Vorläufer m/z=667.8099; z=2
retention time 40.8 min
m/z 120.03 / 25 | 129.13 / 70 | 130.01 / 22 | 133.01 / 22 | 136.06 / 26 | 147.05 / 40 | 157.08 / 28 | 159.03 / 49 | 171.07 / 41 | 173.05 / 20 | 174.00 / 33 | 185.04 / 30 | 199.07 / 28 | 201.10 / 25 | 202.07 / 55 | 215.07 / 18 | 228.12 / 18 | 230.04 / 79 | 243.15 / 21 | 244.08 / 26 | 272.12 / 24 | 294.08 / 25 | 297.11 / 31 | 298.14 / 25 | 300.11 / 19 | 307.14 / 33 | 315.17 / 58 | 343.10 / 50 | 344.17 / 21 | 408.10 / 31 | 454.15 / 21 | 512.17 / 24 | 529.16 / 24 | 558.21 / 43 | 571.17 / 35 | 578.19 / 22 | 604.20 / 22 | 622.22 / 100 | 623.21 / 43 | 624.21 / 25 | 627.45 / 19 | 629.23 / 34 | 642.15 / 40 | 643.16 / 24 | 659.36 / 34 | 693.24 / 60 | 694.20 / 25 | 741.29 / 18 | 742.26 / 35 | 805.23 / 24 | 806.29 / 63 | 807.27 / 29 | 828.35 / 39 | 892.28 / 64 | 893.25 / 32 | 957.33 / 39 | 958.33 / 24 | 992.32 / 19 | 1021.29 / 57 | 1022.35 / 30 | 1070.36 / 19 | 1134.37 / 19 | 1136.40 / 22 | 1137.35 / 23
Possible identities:
- DNLE(cam)LAPAM(ox)C(cam)K (90%)
Formula: C54H91N15O20S2 | Calculated monoisotopic mass: 1333.6006 Da | Mass error: +3.5 ppm | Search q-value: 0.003 | Protein match: Uncharacterized protein (A0A913YDI8) | Organism: Exaiptasia diaphana
Annotation:
147.05: y(1)
307.14: y(2)
454.15: y(3)
622.22: y(5)
693.24: y(6)
806.29: y(7)
992.32: y(8)
230.04: b(2)
343.10: b(3)
529.16: b(4)
642.15: b(5)
129.13: y(1)-H2O
604.20: y(5)-H2O
512.17: b(4)-NH3
202.07: a(2)
315.17: a(3)
623.21: y(5) M+1
694.20: y(6) M+1
807.27: y(7) M+1

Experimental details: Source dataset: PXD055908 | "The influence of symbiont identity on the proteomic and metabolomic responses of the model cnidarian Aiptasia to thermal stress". Sample: Exaiptasia diaphana. Conditions of this sample: material: host tissue fraction (symbionts removed). Protease for the digest: trypsin. Mass spectrometer Orbitrap Fusion Lumos, fragmentation HCD. Expect fragment mass errors of up to 0.5 m/z.